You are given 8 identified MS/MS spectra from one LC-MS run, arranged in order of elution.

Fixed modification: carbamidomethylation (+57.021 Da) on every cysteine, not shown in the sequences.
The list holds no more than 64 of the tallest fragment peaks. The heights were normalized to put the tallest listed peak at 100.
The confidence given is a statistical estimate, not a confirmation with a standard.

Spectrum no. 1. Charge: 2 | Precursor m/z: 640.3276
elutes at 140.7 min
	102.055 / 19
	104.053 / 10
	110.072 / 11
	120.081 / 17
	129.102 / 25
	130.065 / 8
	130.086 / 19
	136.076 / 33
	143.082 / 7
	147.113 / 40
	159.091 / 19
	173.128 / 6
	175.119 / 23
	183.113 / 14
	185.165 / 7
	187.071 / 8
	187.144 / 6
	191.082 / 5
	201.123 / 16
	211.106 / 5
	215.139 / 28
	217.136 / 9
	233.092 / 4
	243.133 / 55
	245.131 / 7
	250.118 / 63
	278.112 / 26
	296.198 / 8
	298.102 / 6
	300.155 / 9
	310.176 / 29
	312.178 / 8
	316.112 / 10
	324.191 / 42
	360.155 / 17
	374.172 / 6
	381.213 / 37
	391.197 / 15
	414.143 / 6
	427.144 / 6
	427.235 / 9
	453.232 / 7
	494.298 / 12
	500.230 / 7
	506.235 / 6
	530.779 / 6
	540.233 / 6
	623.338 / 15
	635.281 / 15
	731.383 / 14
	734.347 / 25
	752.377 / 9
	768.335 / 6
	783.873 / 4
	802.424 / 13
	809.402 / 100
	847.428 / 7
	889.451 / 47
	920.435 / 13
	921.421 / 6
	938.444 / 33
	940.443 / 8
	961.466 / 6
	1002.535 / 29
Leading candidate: Q[+0.9840]VLEGEEIAYK, probability 95%
Elemental formula: C57H90N12O21
Monoisotopic mass: 1278.6343 Da
Intensity explained: 53%
Source protein: Lamin-B2 (LMNB2, Q03252)
Location: 506-516
Species: Homo sapiens
Assignments:
	102.055 / 19 <a1+>
	104.053 / 10 <n/a>
	110.072 / 11 <n/a>
	120.081 / 17 <n/a>
	129.102 / 25 <y1-H2O+>
	130.065 / 8 <n/a>
	130.086 / 19 <y1-NH3+>
	136.076 / 33 <imm. Y>
	143.082 / 7 <n/a>
	147.113 / 40 <y1+>
	159.091 / 19 <n/a>
	173.128 / 6 <n/a>
	175.119 / 23 <n/a>
	183.113 / 14 <n/a>
	185.165 / 7 <n/a>
	187.071 / 8 <int(EG)>
	187.144 / 6 <n/a>
	191.082 / 5 <n/a>
	201.123 / 16 <a2+>
	211.106 / 5 <b2-H2O+>
	215.139 / 28 <int(LE-CO)>
	217.136 / 9 <n/a>
	233.092 / 4 <n/a>
	243.133 / 55 <int(LE)>
	245.131 / 7 <n/a>
	250.118 / 63 <n/a>
	278.112 / 26 <n/a>
	296.198 / 8 <n/a>
	298.102 / 6 <int(EGE-H2O)>
	300.155 / 9 <int(LEG)>
	310.176 / 29 <y2+>
	312.178 / 8 <n/a>
	316.112 / 10 <int(EGE)>
	324.191 / 42 <b3-H2O+>
	360.155 / 17 <n/a>
	374.172 / 6 <n/a>
	381.213 / 37 <y3+>
	391.197 / 15 <n/a>
	414.143 / 6 <n/a>
	427.144 / 6 <n/a>
	427.235 / 9 <n/a>
	453.232 / 7 <b4-H2O+>
	494.298 / 12 <y4+>
	500.230 / 7 <n/a>
	506.235 / 6 <n/a>
	530.779 / 6 <n/a>
	540.233 / 6 <n/a>
	623.338 / 15 <y5+>
	635.281 / 15 <n/a>
	731.383 / 14 <n/a>
	734.347 / 25 <n/a>
	752.377 / 9 <y6+>
	768.335 / 6 <b7-H2O+>
	783.873 / 4 <n/a>
	802.424 / 13 <n/a>
	809.402 / 100 <y7+>
	847.428 / 7 <n/a>
	889.451 / 47 <n/a>
	920.435 / 13 <y8-H2O+>
	921.421 / 6 <y8-NH3+>
	938.444 / 33 <y8+>
	940.443 / 8 <n/a>
	961.466 / 6 <n/a>
	1002.535 / 29 <n/a>

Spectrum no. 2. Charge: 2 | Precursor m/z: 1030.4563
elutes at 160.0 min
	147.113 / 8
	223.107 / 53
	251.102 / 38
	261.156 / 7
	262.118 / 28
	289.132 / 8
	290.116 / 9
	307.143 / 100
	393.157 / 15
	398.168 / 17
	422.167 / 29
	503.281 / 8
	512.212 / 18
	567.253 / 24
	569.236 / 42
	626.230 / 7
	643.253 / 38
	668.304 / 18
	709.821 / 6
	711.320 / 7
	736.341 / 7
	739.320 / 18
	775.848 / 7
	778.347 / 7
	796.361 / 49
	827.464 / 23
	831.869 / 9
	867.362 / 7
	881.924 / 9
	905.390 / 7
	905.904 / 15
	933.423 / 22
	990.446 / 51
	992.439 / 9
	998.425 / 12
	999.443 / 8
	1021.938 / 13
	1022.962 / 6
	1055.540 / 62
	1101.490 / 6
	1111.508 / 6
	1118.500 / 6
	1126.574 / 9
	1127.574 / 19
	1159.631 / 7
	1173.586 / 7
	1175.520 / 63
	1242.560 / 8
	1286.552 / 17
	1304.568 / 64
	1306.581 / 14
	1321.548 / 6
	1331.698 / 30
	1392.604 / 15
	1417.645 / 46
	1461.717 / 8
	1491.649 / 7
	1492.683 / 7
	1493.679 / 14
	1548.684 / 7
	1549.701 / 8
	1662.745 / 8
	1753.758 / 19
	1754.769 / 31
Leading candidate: SYFNMIEGQGHGAVFDCK, probability 99%
Elemental formula: C90H130N24O28S2
Monoisotopic mass: 2058.8928 Da
Intensity explained: 72%
Source protein: PH-interacting protein (PHIP, Q8WWQ0)
Location: 504-521
Species: Homo sapiens
Assignments:
	147.113 / 8 <y1+>
	223.107 / 53 <a2+>
	251.102 / 38 <b2+>
	261.156 / 7 <n/a>
	262.118 / 28 <int(FN)>
	289.132 / 8 <y2-H2O+>
	290.116 / 9 <y2-NH3+>
	307.143 / 100 <y2+>
	393.157 / 15 <int(FNM)>
	398.168 / 17 <b3+>
	422.167 / 29 <y3+>
	503.281 / 8 <n/a>
	512.212 / 18 <b4+>
	567.253 / 24 <n/a>
	569.236 / 42 <y4+>
	626.230 / 7 <b5-NH3+>
	643.253 / 38 <b5+>
	668.304 / 18 <y5+>
	709.821 / 6 <n/a>
	711.320 / 7 <n/a>
	736.341 / 7 <n/a>
	739.320 / 18 <b6-NH3+>
	775.848 / 7 <n/a>
	778.347 / 7 <y7-H2O+>
	796.361 / 49 <y7+>
	827.464 / 23 <n/a>
	831.869 / 9 <y15++>
	867.362 / 7 <b7-H2O+>
	881.924 / 9 <n/a>
	905.390 / 7 <y16++>
	905.904 / 15 <n/a>
	933.423 / 22 <y8+>
	990.446 / 51 <y9+>
	992.439 / 9 <n/a>
	998.425 / 12 <n/a>
	999.443 / 8 <n/a>
	1021.938 / 13 <parent-NH3++>
	1022.962 / 6 <n/a>
	1055.540 / 62 <n/a>
	1101.490 / 6 <y10-NH3+>
	1111.508 / 6 <n/a>
	1118.500 / 6 <y10+>
	1126.574 / 9 <n/a>
	1127.574 / 19 <n/a>
	1159.631 / 7 <n/a>
	1173.586 / 7 <n/a>
	1175.520 / 63 <y11+>
	1242.560 / 8 <n/a>
	1286.552 / 17 <y12-H2O+>
	1304.568 / 64 <y12+>
	1306.581 / 14 <n/a>
	1321.548 / 6 <b12+>
	1331.698 / 30 <n/a>
	1392.604 / 15 <b13+>
	1417.645 / 46 <y13+>
	1461.717 / 8 <n/a>
	1491.649 / 7 <b14+>
	1492.683 / 7 <n/a>
	1493.679 / 14 <n/a>
	1548.684 / 7 <y14+>
	1549.701 / 8 <n/a>
	1662.745 / 8 <y15+>
	1753.758 / 19 <b16+>
	1754.769 / 31 <b16+ 13C>

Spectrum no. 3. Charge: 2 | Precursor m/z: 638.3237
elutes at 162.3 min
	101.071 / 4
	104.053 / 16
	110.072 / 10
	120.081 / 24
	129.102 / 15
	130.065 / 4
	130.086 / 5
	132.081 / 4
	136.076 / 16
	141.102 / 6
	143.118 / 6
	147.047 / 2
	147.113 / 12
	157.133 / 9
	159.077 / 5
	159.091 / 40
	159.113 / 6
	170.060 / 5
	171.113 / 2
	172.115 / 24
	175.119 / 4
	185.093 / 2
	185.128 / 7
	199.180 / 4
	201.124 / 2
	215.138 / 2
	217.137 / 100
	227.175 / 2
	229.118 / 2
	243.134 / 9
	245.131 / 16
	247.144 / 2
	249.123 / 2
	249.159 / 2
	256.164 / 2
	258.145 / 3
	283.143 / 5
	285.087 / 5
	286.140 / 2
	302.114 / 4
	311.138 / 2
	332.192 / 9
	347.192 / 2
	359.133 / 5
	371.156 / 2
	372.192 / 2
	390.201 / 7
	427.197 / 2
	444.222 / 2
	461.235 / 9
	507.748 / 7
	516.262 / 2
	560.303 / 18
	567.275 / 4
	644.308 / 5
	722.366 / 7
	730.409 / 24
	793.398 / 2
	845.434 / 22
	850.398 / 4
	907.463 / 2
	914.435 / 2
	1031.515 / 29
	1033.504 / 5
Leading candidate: MIWDGIVENAK, probability 99%
Elemental formula: C57H90N14O17S
Monoisotopic mass: 1274.6329 Da
Intensity explained: 61%
Source protein: Ubiquitin-protein ligase E3B (UBE3B, Q7Z3V4)
Location: 574-584
Species: Homo sapiens
Assignments:
	101.071 / 4 <n/a>
	104.053 / 16 <imm. M>
	110.072 / 10 <n/a>
	120.081 / 24 <n/a>
	129.102 / 15 <y1-H2O+>
	130.065 / 4 <n/a>
	130.086 / 5 <y1-NH3+>
	132.081 / 4 <n/a>
	136.076 / 16 <n/a>
	141.102 / 6 <n/a>
	143.118 / 6 <int(GI-CO)>
	147.047 / 2 <n/a>
	147.113 / 12 <y1+>
	157.133 / 9 <n/a>
	159.077 / 5 <n/a>
	159.091 / 40 <imm. W>
	159.113 / 6 <n/a>
	170.060 / 5 <n/a>
	171.113 / 2 <int(GI)>
	172.115 / 24 <n/a>
	175.119 / 4 <n/a>
	185.093 / 2 <n/a>
	185.128 / 7 <n/a>
	199.180 / 4 <n/a>
	201.124 / 2 <y2-NH3+>
	215.138 / 2 <n/a>
	217.137 / 100 <a2+>
	227.175 / 2 <n/a>
	229.118 / 2 <int(VE)>
	243.134 / 9 <n/a>
	245.131 / 16 <b2+>
	247.144 / 2 <n/a>
	249.123 / 2 <n/a>
	249.159 / 2 <n/a>
	256.164 / 2 <n/a>
	258.145 / 3 <n/a>
	283.143 / 5 <n/a>
	285.087 / 5 <n/a>
	286.140 / 2 <int(DGI)>
	302.114 / 4 <int(WD)>
	311.138 / 2 <n/a>
	332.192 / 9 <y3+>
	347.192 / 2 <n/a>
	359.133 / 5 <int(WDG)>
	371.156 / 2 <n/a>
	372.192 / 2 <n/a>
	390.201 / 7 <n/a>
	427.197 / 2 <n/a>
	444.222 / 2 <n/a>
	461.235 / 9 <y4+>
	507.748 / 7 <y9-NH3++>
	516.262 / 2 <y9++>
	560.303 / 18 <y5+>
	567.275 / 4 <n/a>
	644.308 / 5 <n/a>
	722.366 / 7 <n/a>
	730.409 / 24 <y7+>
	793.398 / 2 <n/a>
	845.434 / 22 <y8+>
	850.398 / 4 <n/a>
	907.463 / 2 <n/a>
	914.435 / 2 <n/a>
	1031.515 / 29 <y9+>
	1033.504 / 5 <n/a>

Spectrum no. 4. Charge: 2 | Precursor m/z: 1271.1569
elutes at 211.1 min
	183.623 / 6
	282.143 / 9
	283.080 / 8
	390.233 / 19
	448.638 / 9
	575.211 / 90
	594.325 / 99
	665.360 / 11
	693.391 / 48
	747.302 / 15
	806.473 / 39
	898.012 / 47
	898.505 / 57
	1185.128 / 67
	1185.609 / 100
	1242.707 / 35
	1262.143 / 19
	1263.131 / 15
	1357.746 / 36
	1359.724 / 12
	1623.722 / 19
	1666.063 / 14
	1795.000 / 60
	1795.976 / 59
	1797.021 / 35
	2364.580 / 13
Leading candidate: ATPTTCDPQLVDHSVLLVGFGSVK, probability 90%
Elemental formula: C112H181N29O36S
Monoisotopic mass: 2540.2945 Da
Intensity explained: 61%
Source protein: Cathepsin W (CTSW, P56202)
Location: 279-302
Species: Homo sapiens
Assignments:
	183.623 / 6 <n/a>
	282.143 / 9 <n/a>
	283.080 / 8 <n/a>
	390.233 / 19 <y4+>
	448.638 / 9 <n/a>
	575.211 / 90 <int(PTTCD)>
	594.325 / 99 <y6+>
	665.360 / 11 <n/a>
	693.391 / 48 <y7+>
	747.302 / 15 <b7+>
	806.473 / 39 <y8+>
	898.012 / 47 <y17++>
	898.505 / 57 <n/a>
	1185.128 / 67 <y22++>
	1185.609 / 100 <n/a>
	1242.707 / 35 <y12+>
	1262.143 / 19 <parent-H2O++>
	1263.131 / 15 <n/a>
	1357.746 / 36 <y13+>
	1359.724 / 12 <n/a>
	1623.722 / 19 <n/a>
	1666.063 / 14 <n/a>
	1795.000 / 60 <y17+>
	1795.976 / 59 <n/a>
	1797.021 / 35 <n/a>
	2364.580 / 13 <n/a>

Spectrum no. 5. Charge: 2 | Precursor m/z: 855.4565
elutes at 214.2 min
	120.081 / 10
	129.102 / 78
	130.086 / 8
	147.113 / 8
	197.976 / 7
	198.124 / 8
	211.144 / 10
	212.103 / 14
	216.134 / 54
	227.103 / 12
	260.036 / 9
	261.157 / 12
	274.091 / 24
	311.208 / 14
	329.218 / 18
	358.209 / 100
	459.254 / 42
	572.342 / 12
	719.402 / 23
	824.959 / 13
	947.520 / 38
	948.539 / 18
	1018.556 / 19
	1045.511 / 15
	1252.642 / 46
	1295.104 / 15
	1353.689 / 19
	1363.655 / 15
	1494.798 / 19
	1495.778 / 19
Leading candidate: SKLESFADIFLTPNK, probability 99%
Elemental formula: C79H124N18O24
Monoisotopic mass: 1708.9036 Da
Intensity explained: 75%
Source protein: Proline-rich protein 14 (PRR14, Q9BWN1)
Location: 255-269
Species: Homo sapiens
Assignments:
	120.081 / 10 <imm. F>
	129.102 / 78 <y1-H2O+>
	130.086 / 8 <y1-NH3+>
	147.113 / 8 <y1+>
	197.976 / 7 <n/a>
	198.124 / 8 <b2-H2O+>
	211.144 / 10 <n/a>
	212.103 / 14 <int(PN)>
	216.134 / 54 <b2+>
	227.103 / 12 <n/a>
	260.036 / 9 <n/a>
	261.157 / 12 <y2+>
	274.091 / 24 <n/a>
	311.208 / 14 <b3-H2O+>
	329.218 / 18 <b3+>
	358.209 / 100 <y3+>
	459.254 / 42 <y4+>
	572.342 / 12 <y5+>
	719.402 / 23 <y6+>
	824.959 / 13 <n/a>
	947.520 / 38 <y8+>
	948.539 / 18 <n/a>
	1018.556 / 19 <y9+>
	1045.511 / 15 <n/a>
	1252.642 / 46 <y11+>
	1295.104 / 15 <n/a>
	1353.689 / 19 <n/a>
	1363.655 / 15 <n/a>
	1494.798 / 19 <y13+>
	1495.778 / 19 <n/a>

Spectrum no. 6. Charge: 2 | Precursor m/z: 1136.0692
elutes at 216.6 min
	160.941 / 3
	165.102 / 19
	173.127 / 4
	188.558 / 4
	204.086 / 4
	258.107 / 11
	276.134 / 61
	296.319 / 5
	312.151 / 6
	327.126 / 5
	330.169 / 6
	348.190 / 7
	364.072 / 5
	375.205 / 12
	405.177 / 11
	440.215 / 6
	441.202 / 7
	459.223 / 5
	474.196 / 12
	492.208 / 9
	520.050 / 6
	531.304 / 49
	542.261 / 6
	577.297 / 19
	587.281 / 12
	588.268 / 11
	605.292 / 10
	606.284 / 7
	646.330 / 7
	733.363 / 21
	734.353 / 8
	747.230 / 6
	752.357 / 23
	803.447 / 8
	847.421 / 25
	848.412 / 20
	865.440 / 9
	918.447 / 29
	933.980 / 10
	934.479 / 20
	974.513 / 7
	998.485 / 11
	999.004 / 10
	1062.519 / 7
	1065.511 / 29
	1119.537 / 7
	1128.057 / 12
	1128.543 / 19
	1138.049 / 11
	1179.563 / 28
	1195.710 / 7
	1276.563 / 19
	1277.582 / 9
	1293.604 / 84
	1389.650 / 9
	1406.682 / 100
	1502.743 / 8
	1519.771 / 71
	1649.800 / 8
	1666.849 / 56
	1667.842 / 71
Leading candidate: FQESLFIINNFANSDRPMK, probability 99%
Elemental formula: C102H155N27O30S
Monoisotopic mass: 2270.1154 Da
Intensity explained: 82%
Source protein: Dedicator of cytokinesis protein 11 (DOCK11, Q5JSL3)
Location: 1547-1565
Species: Homo sapiens
Assignments:
	160.941 / 3 <n/a>
	165.102 / 19 <n/a>
	173.127 / 4 <n/a>
	188.558 / 4 <n/a>
	204.086 / 4 <n/a>
	258.107 / 11 <int(QE)>
	276.134 / 61 <b2+>
	296.319 / 5 <n/a>
	312.151 / 6 <n/a>
	327.126 / 5 <n/a>
	330.169 / 6 <n/a>
	348.190 / 7 <int(SLF)>
	364.072 / 5 <n/a>
	375.205 / 12 <y3+>
	405.177 / 11 <b3+>
	440.215 / 6 <n/a>
	441.202 / 7 <n/a>
	459.223 / 5 <n/a>
	474.196 / 12 <b4-H2O+>
	492.208 / 9 <b4+>
	520.050 / 6 <n/a>
	531.304 / 49 <y4+>
	542.261 / 6 <n/a>
	577.297 / 19 <a5+>
	587.281 / 12 <b5-H2O+>
	588.268 / 11 <b5-NH3+>
	605.292 / 10 <b5+>
	606.284 / 7 <n/a>
	646.330 / 7 <y5+>
	733.363 / 21 <y6+>
	734.353 / 8 <b6-H2O+>
	747.230 / 6 <n/a>
	752.357 / 23 <b6+>
	803.447 / 8 <n/a>
	847.421 / 25 <y7+>
	848.412 / 20 <b7-NH3+>
	865.440 / 9 <b7+>
	918.447 / 29 <y8+>
	933.980 / 10 <y16++>
	934.479 / 20 <y16++ 13C>
	974.513 / 7 <n/a>
	998.485 / 11 <y17++>
	999.004 / 10 <n/a>
	1062.519 / 7 <y18++>
	1065.511 / 29 <y9+>
	1119.537 / 7 <n/a>
	1128.057 / 12 <n/a>
	1128.543 / 19 <n/a>
	1138.049 / 11 <n/a>
	1179.563 / 28 <y10+>
	1195.710 / 7 <n/a>
	1276.563 / 19 <y11-NH3+>
	1277.582 / 9 <n/a>
	1293.604 / 84 <y11+>
	1389.650 / 9 <y12-NH3+>
	1406.682 / 100 <y12+>
	1502.743 / 8 <y13-NH3+>
	1519.771 / 71 <y13+>
	1649.800 / 8 <y14-NH3+>
	1666.849 / 56 <y14+>
	1667.842 / 71 <y14+ 13C>

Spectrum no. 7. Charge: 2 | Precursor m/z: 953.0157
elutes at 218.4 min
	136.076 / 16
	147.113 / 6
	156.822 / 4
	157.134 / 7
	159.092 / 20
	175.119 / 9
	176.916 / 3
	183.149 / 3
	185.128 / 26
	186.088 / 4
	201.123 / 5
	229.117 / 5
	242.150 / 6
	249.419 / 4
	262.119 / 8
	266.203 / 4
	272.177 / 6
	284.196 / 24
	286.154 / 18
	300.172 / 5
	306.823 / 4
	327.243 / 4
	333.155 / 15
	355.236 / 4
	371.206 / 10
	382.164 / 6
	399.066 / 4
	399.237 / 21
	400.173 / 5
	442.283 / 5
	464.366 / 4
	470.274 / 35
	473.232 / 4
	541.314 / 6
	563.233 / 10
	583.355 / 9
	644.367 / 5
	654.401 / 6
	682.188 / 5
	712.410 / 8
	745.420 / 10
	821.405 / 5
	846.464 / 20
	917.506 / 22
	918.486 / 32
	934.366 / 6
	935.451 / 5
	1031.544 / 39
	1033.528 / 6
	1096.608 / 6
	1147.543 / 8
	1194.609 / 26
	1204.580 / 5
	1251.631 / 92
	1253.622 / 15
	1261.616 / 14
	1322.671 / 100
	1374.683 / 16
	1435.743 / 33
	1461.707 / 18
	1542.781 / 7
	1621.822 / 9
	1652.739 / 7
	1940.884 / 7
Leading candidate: AIVWLAGYNATTQEIVR, probability 99%
Elemental formula: C87H137N23O25
Monoisotopic mass: 1904.0156 Da
Intensity explained: 68%
Source protein: Nck-associated protein 1-like (NCKAP1L, P55160)
Location: 720-736
Species: Homo sapiens
Assignments:
	136.076 / 16 <imm. Y>
	147.113 / 6 <n/a>
	156.822 / 4 <n/a>
	157.134 / 7 <a2+>
	159.092 / 20 <imm. W>
	175.119 / 9 <y1+>
	176.916 / 3 <n/a>
	183.149 / 3 <n/a>
	185.128 / 26 <b2+>
	186.088 / 4 <int(NA)>
	201.123 / 5 <n/a>
	229.117 / 5 <n/a>
	242.150 / 6 <int(LAG)>
	249.419 / 4 <n/a>
	262.119 / 8 <n/a>
	266.203 / 4 <n/a>
	272.177 / 6 <int(WL-CO)>
	284.196 / 24 <b3+>
	286.154 / 18 <int(VW)>
	300.172 / 5 <int(WL)>
	306.823 / 4 <n/a>
	327.243 / 4 <n/a>
	333.155 / 15 <n/a>
	355.236 / 4 <n/a>
	371.206 / 10 <int(WLA)>
	382.164 / 6 <n/a>
	399.066 / 4 <n/a>
	399.237 / 21 <int(IVW)>
	400.173 / 5 <n/a>
	442.283 / 5 <a4+>
	464.366 / 4 <n/a>
	470.274 / 35 <b4+>
	473.232 / 4 <n/a>
	541.314 / 6 <n/a>
	563.233 / 10 <n/a>
	583.355 / 9 <b5+>
	644.367 / 5 <y5+>
	654.401 / 6 <b6+>
	682.188 / 5 <n/a>
	712.410 / 8 <n/a>
	745.420 / 10 <y6+>
	821.405 / 5 <n/a>
	846.464 / 20 <y7+>
	917.506 / 22 <y8+>
	918.486 / 32 <n/a>
	934.366 / 6 <n/a>
	935.451 / 5 <n/a>
	1031.544 / 39 <y9+>
	1033.528 / 6 <n/a>
	1096.608 / 6 <n/a>
	1147.543 / 8 <n/a>
	1194.609 / 26 <y10+>
	1204.580 / 5 <n/a>
	1251.631 / 92 <y11+>
	1253.622 / 15 <n/a>
	1261.616 / 14 <n/a>
	1322.671 / 100 <y12+>
	1374.683 / 16 <n/a>
	1435.743 / 33 <y13+>
	1461.707 / 18 <n/a>
	1542.781 / 7 <n/a>
	1621.822 / 9 <y14+>
	1652.739 / 7 <n/a>
	1940.884 / 7 <n/a>

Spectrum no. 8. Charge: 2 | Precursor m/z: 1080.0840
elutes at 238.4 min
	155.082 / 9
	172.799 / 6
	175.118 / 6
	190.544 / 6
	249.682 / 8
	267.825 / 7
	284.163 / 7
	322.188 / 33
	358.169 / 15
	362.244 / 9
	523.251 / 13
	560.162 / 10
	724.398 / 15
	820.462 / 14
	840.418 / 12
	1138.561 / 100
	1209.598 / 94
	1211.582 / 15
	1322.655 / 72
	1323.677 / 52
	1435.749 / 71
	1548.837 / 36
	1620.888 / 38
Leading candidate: GPVTNAAILLAPVSMLSSDFR, probability 90%
Elemental formula: C96H159N25O29S
Monoisotopic mass: 2158.1456 Da
Intensity explained: 74%
Source protein: WD repeat-containing protein 18 (WDR18, Q9BV38)
Location: 311-331
Species: Homo sapiens
Assignments:
	155.082 / 9 <b2+>
	172.799 / 6 <n/a>
	175.118 / 6 <y1+>
	190.544 / 6 <n/a>
	249.682 / 8 <n/a>
	267.825 / 7 <n/a>
	284.163 / 7 <n/a>
	322.188 / 33 <y2+>
	358.169 / 15 <int(TNAA)>
	362.244 / 9 <n/a>
	523.251 / 13 <b6-NH3+>
	560.162 / 10 <n/a>
	724.398 / 15 <b8+>
	820.462 / 14 <b9-NH3+>
	840.418 / 12 <n/a>
	1138.561 / 100 <y10+>
	1209.598 / 94 <y11+>
	1211.582 / 15 <n/a>
	1322.655 / 72 <y12+>
	1323.677 / 52 <n/a>
	1435.749 / 71 <y13+>
	1548.837 / 36 <y14+>
	1620.888 / 38 <n/a>

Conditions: Taxon: Homo sapiens. Sample conditions: material: peripheral blood mononuclear cell nuclear extract; treatment: none (nuclear proteome); extract: nuclear extract, FASP digest; method: label-free, SAX fractionation; fraction: SAX pH 6. Proteolysis was carried out with trypsin. The method of fragmentation was HCD.